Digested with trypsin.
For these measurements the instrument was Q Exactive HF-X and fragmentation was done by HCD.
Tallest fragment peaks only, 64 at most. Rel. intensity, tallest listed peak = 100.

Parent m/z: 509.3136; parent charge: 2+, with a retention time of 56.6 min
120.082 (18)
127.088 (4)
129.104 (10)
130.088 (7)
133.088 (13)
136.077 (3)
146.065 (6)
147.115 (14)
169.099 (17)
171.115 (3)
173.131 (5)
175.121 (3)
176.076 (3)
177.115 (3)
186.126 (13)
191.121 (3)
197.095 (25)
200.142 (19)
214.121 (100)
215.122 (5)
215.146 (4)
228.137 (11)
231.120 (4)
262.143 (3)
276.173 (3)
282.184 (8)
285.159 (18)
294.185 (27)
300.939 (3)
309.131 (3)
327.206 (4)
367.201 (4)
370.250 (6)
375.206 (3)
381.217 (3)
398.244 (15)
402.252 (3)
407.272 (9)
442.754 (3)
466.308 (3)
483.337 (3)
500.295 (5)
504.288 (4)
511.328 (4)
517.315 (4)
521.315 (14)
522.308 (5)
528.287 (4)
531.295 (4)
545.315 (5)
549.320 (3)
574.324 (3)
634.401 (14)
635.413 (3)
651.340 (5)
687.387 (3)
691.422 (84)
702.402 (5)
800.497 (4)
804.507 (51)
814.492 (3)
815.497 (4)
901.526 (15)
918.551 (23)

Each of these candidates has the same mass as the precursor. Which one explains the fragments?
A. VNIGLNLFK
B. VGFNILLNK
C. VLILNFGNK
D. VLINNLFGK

Option A, VNIGLNLFK.

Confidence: 0.99
Peak labels: 120.082 [Imm-F], 129.104 [y1-H2O], 130.088 [y1-NH3], 147.115 [y1], 171.115 [int IG], 186.126 [a2], 197.095 [b2-NH3], 200.142 [int NI-CO], 214.121 [b2], 215.122 [b2 iso1], 228.137 [int NI], 276.173 [y2-H2O], 285.159 [int NIG], 294.185 [y2], 327.206 [b3], 367.201 [b4-NH3], 375.206 [int NLF], 398.244 [int NIGL], 407.272 [y3], 504.288 [y4-NH3], 521.315 [y4], 634.401 [y5], 691.422 [y6], 804.507 [y7], 901.526 [y8-NH3], 918.551 [y8]